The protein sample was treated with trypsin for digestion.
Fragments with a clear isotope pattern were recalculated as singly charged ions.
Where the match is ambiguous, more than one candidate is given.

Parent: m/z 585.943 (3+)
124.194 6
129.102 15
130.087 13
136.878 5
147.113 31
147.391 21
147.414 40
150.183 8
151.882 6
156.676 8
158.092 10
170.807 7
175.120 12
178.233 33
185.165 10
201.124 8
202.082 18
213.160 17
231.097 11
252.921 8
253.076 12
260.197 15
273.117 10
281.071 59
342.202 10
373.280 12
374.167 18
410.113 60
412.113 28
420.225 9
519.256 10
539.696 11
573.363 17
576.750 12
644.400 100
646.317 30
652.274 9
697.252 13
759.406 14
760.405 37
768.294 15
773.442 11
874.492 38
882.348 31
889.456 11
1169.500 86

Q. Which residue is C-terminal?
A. Lysine, symbol K.

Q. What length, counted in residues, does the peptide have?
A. Peptide length = 16 residues.

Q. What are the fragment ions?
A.
y(1)	147.113
y(2)	260.197
y(3)	373.280
y(5)	573.363
y(6)	644.400
y(7)	773.442
y(8)	874.492
b(2)	202.082
b(6)	697.252
b(7)	768.294
b(8)	882.348
y(1)-H2O	129.102
y(1)-NH3	130.087

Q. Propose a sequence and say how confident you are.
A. SNDDHQANTEAAELLK
ID confidence: confident, 99%

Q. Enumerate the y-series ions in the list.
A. y1, y2, y3, y5, y6, y7 and y8.